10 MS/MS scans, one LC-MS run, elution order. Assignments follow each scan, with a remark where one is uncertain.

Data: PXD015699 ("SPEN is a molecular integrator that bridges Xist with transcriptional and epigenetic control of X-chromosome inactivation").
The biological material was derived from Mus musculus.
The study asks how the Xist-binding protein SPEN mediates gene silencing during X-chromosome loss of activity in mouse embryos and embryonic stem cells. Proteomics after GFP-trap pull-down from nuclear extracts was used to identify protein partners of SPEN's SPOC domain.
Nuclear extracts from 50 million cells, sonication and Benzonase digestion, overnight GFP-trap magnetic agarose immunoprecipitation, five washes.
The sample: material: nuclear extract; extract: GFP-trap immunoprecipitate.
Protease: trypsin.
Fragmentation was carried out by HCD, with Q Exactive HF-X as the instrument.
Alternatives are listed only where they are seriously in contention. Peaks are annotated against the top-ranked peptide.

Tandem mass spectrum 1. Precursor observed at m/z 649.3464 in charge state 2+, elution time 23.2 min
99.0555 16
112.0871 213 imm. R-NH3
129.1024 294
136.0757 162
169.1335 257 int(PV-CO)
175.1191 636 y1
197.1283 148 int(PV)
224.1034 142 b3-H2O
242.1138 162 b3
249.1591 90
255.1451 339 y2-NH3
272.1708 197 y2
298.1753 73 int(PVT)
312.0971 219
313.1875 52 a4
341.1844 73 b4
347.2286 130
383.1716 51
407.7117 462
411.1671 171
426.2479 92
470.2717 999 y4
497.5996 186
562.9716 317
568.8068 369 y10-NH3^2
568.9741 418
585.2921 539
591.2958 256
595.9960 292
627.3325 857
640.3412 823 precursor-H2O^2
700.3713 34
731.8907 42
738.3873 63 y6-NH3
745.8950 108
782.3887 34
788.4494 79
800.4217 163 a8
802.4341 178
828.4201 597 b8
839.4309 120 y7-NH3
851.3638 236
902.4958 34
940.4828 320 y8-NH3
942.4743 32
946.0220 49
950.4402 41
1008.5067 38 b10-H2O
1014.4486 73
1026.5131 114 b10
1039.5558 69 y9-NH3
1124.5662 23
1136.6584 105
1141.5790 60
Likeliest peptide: GSPVTTREPTPR
ID confidence: 90%
Competing matches: -
Mods: none; Elemental formula: C54H92N18O19; Matched intensity: 51%; Bonds covered: 5 of 11; Source protein: Nuclear receptor corepressor 2 (Ncor2, Q9WU42); Order not fixed by the main ion series: G1-P3, T5-E8, P9-T10

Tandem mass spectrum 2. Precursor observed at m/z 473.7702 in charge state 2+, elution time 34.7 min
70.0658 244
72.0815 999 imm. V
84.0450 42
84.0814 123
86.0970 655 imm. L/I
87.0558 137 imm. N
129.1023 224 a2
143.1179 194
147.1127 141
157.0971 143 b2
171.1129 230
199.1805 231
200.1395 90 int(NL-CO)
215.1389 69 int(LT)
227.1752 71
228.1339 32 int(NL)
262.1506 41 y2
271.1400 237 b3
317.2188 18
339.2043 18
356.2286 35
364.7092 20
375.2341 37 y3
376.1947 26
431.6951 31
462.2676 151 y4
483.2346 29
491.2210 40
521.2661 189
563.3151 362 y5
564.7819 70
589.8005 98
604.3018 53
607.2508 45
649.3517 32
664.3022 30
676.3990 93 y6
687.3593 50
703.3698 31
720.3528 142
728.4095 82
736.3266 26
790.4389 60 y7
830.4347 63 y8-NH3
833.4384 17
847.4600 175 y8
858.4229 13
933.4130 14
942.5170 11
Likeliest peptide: VGNLTSLSR
ID confidence: 99%
Competing matches: -
Mods: none; Elemental formula: C39H71N13O14; Matched intensity: 60%; Bonds covered: 7 of 8; Source protein: Nuclear exosome regulator NRDE2 (Nrde2, Q80XC6); Order not fixed by the main ion series: S8-R9

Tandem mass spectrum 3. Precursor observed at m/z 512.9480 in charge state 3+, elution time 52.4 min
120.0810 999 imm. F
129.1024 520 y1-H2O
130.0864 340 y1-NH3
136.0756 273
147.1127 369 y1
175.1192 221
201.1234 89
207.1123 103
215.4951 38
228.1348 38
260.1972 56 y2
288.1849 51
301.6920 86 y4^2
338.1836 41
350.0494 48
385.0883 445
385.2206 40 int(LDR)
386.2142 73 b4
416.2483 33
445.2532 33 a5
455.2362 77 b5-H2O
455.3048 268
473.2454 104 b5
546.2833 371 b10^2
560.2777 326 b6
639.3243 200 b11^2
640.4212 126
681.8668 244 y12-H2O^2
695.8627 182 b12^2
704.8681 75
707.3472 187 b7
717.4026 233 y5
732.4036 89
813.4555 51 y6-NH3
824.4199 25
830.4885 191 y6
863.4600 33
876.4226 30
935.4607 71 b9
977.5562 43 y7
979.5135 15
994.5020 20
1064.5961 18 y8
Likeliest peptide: RGATSSFLDRWLK
ID confidence: 99%
Competing matches: -
Mods: none; Elemental formula: C69H109N21O19; Matched intensity: 70%; Bonds covered: 9 of 12; Source protein: Abasic site processing protein HMCES (Hmces, Q8R1M0); Order not fixed by the main ion series: R1-T4

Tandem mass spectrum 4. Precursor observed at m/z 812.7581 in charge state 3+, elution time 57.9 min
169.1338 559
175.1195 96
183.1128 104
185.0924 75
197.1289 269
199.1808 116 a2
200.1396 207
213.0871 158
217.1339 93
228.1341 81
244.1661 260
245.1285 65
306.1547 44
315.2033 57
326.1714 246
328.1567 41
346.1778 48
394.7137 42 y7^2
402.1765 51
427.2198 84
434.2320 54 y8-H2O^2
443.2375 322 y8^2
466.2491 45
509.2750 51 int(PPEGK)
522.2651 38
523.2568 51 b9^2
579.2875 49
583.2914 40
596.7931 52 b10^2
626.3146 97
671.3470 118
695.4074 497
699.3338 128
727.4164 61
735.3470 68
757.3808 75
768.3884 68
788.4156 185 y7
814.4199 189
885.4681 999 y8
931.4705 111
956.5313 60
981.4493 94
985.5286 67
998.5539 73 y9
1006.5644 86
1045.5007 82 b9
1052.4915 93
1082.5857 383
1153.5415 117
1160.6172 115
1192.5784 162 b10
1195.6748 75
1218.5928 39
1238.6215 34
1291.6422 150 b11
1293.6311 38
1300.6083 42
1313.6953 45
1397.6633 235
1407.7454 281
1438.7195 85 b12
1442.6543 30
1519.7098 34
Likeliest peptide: LLEEEKSTDFVFIPPEGKETK
ID confidence: 90%
Competing matches: -
Mods: none; Elemental formula: C111H174N24O37; Matched intensity: 29%; Bonds covered: 6 of 20; Source protein: Telomere-associated protein RIF1 (Rif1, Q6PR54); Order not fixed by the main ion series: L1-D9, P15-K21

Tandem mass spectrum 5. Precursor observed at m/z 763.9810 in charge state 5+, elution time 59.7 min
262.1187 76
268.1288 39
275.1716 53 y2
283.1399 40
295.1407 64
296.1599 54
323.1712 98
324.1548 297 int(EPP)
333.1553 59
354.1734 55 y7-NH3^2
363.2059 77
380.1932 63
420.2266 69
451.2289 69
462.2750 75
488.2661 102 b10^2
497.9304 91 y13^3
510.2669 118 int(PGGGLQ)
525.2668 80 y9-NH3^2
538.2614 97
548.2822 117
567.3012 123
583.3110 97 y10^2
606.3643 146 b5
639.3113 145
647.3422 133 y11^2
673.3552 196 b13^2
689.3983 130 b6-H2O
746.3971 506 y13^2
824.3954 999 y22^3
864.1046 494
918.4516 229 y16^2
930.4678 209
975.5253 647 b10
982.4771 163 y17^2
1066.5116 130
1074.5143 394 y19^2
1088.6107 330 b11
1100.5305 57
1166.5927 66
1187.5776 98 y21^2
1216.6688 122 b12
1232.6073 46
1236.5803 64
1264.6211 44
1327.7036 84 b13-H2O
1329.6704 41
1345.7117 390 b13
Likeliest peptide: ELLHITPGGGLQEPPEPSQDDNPTQVRWPGSAHQK
ID confidence: 90%
Competing matches: -
Mods: none; Elemental formula: C166H255N49O55; Matched intensity: 69%; Bonds covered: 13 of 34; Source protein: Protein Shroom2 (Shroom2, A2ALU4); Order not fixed by the main ion series: E1-I5, T6-G10, P15-E16, P17-S18, D20-N22, P23-T24, V26-H33, Q34-K35

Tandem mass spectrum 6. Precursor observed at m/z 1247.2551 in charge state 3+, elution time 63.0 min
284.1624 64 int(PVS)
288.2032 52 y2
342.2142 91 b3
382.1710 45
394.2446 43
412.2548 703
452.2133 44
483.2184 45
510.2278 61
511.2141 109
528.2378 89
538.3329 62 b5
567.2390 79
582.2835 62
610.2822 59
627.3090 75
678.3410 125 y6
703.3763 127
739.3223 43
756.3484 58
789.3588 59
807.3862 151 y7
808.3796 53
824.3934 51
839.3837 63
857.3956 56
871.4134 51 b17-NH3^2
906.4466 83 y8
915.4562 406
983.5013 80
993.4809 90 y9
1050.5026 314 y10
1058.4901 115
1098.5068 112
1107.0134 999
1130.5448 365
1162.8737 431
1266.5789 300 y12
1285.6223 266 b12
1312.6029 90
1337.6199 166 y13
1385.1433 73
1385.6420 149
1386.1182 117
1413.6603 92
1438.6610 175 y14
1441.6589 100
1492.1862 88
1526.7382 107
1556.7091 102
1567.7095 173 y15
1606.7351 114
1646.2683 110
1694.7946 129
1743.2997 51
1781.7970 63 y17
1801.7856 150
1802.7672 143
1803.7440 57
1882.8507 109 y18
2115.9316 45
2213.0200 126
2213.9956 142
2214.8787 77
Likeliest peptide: KNVPVSLEDSSEPTSSTVTDVETASEGSVESSSEIR
ID confidence: 55%
Competing matches: VGANGEVETLEQGELPPQEDSSWQKDPDYQPPAK selected as M+1 (35%)
The fragments do not clearly separate these candidates.

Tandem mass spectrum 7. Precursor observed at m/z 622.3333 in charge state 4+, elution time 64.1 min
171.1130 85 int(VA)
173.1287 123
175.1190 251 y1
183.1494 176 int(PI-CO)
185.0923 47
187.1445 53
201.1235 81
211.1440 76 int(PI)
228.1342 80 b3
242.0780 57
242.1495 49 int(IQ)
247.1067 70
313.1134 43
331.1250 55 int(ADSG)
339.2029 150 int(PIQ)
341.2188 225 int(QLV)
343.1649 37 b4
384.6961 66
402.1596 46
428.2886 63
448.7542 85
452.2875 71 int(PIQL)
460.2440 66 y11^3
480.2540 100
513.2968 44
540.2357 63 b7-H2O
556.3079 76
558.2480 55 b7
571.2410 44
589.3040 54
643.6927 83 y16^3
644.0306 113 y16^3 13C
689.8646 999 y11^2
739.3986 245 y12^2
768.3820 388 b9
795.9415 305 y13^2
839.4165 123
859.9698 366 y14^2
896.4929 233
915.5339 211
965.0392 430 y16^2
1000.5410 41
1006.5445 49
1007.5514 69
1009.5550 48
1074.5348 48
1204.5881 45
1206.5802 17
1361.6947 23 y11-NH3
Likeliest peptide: GVADSGAPIQLVPFNREEFVGKR
ID confidence: 90%
Competing matches: -
Mods: none; Elemental formula: C111H176N32O33; Matched intensity: 69%; Bonds covered: 8 of 22; Source protein: MORC family CW-type zinc finger protein 4 (Morc4, Q8BMD7); Order not fixed by the main ion series: G1-A3, S5-A7, P8-I9, P13-K22

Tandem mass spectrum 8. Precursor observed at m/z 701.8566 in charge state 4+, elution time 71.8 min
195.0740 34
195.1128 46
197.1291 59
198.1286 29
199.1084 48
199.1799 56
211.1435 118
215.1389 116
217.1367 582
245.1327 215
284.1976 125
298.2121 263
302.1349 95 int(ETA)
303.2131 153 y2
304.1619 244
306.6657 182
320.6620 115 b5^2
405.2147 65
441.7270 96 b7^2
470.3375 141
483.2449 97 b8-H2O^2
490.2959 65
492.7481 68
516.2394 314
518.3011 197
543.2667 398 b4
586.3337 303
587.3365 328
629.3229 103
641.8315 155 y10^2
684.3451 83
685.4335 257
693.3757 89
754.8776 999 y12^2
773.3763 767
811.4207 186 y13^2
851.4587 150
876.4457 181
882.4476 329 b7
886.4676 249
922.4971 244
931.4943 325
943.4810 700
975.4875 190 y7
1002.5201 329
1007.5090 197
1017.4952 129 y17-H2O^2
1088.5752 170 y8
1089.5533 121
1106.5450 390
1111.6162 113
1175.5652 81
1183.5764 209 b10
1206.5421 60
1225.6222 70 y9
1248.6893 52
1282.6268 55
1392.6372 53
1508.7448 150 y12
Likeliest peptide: AREWPLETAELPEGHLEDWLEKR
ID confidence: 90%
Competing matches: -
Mods: none; Elemental formula: C126H190N34O39; Matched intensity: 30%; Bonds covered: 10 of 22; Source protein: Zinc finger matrin-type protein 5 (Zmat5, Q9CQR5); Order not fixed by the main ion series: A1-W4, L6-E7, T8-E10, P12-E13, E17-E21, K22-R23
Probably co-isolated: LALYGLGSIPDER (2+, m/z 702.38): b3 at 298.2121, y2 at 304.1619, y4 at 516.2394, y5 at 629.3229, y7 at 773.3763, y8 at 886.4676, y9 at 943.4810, y10 at 1106.5450

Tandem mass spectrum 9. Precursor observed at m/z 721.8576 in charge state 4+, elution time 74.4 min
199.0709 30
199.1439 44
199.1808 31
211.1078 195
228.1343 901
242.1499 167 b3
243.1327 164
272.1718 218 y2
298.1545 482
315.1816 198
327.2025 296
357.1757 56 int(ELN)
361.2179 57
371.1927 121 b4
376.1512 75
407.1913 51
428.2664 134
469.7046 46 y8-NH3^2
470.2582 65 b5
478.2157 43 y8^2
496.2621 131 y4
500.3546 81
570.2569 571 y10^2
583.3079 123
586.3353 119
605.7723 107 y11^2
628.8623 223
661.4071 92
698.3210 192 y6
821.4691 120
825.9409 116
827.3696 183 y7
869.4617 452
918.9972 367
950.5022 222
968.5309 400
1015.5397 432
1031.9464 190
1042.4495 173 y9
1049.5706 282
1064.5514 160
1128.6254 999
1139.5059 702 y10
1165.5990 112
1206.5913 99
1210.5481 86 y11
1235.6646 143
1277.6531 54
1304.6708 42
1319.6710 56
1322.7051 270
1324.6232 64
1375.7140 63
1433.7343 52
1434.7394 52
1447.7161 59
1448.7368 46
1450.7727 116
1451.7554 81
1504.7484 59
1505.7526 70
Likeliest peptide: GAIEVLIREYSSELNAPSQESDSHPR
ID confidence: 90%
Competing matches: -
Mods: none; Elemental formula: C122H194N36O45; Matched intensity: 25%; Bonds covered: 11 of 25; Source protein: RNA-binding protein 25 (Rbm25, B2RY56); Order not fixed by the main ion series: G1-I3, L6-N15, S21-D22, S23-H24, P25-R26
Probably co-isolated: WKLGDDIDLIVR (2+, m/z 721.90): b2 at 315.1816, b3 at 428.2664, y4 at 500.3546, y9 at 1015.5397, y10 at 1128.6254

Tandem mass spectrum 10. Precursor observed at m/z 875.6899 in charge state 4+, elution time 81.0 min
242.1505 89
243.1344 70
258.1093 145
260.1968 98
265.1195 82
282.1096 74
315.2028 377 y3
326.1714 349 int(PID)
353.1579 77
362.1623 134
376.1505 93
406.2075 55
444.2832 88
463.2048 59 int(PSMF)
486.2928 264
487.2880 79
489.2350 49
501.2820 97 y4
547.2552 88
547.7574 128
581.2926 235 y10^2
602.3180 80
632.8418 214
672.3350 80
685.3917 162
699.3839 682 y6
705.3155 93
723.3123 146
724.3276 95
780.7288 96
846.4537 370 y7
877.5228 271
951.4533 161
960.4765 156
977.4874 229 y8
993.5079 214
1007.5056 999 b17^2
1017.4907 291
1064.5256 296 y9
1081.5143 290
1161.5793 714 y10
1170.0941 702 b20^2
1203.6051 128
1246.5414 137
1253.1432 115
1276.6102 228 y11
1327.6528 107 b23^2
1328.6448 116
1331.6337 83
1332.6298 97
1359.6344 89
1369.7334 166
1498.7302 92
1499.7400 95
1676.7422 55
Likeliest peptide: INAEDGLKHEYFRETPLPIDPSMFPTWPAK
ID confidence: 90%
Competing matches: -
Mods: none; Elemental formula: C162H239N39O46S; Matched intensity: 51%; Bonds covered: 9 of 29; Source protein: Cyclin-dependent kinase 11B (Cdk11b, P24788); Order not fixed by the main ion series: I1-L17, P18-I19, P25-T26, P28-K30